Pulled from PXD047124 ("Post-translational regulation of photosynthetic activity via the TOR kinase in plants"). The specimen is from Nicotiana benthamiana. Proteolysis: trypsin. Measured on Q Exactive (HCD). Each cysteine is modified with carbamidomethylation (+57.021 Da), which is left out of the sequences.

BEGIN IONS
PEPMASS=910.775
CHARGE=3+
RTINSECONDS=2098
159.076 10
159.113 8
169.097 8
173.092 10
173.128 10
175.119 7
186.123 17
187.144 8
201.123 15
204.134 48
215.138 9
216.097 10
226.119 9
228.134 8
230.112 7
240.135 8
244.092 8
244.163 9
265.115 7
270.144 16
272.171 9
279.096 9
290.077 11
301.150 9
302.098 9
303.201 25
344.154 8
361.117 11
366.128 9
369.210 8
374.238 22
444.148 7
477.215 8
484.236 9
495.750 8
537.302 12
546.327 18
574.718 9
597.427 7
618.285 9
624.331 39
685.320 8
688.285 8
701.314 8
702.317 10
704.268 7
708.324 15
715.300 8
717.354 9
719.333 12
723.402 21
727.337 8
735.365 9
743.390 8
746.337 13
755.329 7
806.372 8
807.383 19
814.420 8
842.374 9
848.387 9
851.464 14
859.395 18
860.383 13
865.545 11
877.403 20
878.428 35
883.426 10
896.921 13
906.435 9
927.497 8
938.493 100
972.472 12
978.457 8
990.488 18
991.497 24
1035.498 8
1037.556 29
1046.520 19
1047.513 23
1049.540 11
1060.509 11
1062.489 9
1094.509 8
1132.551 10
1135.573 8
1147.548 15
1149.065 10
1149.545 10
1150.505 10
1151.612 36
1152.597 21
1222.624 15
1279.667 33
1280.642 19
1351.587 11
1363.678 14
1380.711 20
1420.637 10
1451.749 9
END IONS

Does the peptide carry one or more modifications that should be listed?
Yes, the following: oxidation on M7.

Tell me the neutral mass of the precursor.
It is 2729.303 Da, since (m/z − 1.00728) × 3 gives that value.

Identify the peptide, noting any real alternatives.
ISSVNAM[Oxidation]SALCEATGANVSQVSYAVGK (99%)

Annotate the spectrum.
m/z 204.134: y2
m/z 303.201: y3
m/z 374.238: y4
m/z 537.302: y5
m/z 624.331: y6
m/z 723.402: y7
m/z 851.464: y8
m/z 938.493: y9
m/z 1037.556: y10
m/z 1151.612: y11
m/z 1222.624: y12
m/z 1279.667: y13
m/z 1380.711: y14
m/z 1451.749: y15
m/z 201.123: b2
m/z 719.333: b7
m/z 806.372: b8
m/z 877.403: b9
m/z 990.488: b10
m/z 1150.505: b11
m/z 186.123: y2-H2O
m/z 1363.678: y14-NH3
m/z 270.144: b3-H2O
m/z 369.210: b4-H2O
m/z 484.236: b5-NH3
m/z 702.317: b7-NH3
m/z 859.395: b9-H2O
m/z 860.383: b9-NH3
m/z 972.472: b10-H2O
m/z 173.128: a2
m/z 159.076: internal-SA
m/z 173.092: internal-AT
m/z 216.097: internal-SQ
m/z 228.134: internal-QV
m/z 230.112: internal-ATG
m/z 301.150: internal-SVN
m/z 344.154: internal-TGAN
m/z 361.117: internal-CEA

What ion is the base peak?
You are looking at y9 at m/z 938.493, which corresponds to the last 9 residues (SQVSYAVGK), charge 1+.

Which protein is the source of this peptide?
UDP-glucose 6-dehydrogenase (LOC104210395, A0A1U7V771, Nicotiana sylvestris), residues 227 to 253 (not unique: other genes encoding it, 1).

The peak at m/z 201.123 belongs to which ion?
m/z 201.123 is b2: the first 2 residues (IS), charge 1+.

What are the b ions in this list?
b2, b7, b8, b9, b10 and b11.